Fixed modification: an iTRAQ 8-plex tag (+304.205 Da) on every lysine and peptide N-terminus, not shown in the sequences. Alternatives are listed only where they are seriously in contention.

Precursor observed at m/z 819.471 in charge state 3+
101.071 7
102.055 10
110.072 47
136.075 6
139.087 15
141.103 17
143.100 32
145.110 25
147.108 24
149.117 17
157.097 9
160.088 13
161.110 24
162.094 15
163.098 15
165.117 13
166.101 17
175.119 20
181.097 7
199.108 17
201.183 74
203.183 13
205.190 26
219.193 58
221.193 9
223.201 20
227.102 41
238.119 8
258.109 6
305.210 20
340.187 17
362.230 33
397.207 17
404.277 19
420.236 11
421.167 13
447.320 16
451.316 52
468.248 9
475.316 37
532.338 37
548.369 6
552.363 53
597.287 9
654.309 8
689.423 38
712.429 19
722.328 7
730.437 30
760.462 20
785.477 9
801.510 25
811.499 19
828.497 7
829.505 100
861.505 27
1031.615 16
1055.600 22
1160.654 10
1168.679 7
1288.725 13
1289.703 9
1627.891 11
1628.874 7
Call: GLGPTVPELGAEGLTAHTK (secure, 99%)
Chemical formula: C95[13C]14H182N28[15N]2O33
Calculated mass: 2455.3896 Da
Share of listed intensity explained: 56%
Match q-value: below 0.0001
Order not shown by the fragments: P4-T5, P7-E8, G10-A11, G13-L14
Marked peaks: y1 (451.316), y2 (552.363), y3 (689.423), y4 (760.462), y5 (861.505), y7 (1031.615), y8 (1160.654), y13 (1627.891), b1 (362.230), b2 (475.316), b3 (532.338), b5 (730.437), b6 (829.505), b8 (1055.600), b9 (1168.679), b5-H2O (712.429), b6-H2O (811.499), a2 (447.320), a6 (801.510), PT-H2O internal (181.097), PT internal (199.108), PE internal (227.102), GAE internal (258.109), PEL internal (340.187), PELG internal (397.207), PELGAE internal (597.287), imm. E (102.055), imm. H (110.072), cleaved tag (305.210)

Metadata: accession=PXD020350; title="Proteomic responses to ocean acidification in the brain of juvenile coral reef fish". The analysed material came from Acanthochromis polyacanthus. Sample details: material: whole brain; time: juvenile, 5 weeks old; extract: protein, tryptic peptides, SCX fractionated; mixed channels: control and elevated CO2 (short-term, long-term, inter-generational) for sensitive and tolerant parental phenotypes. Digest: trypsin. Data acquired on Q Exactive HF.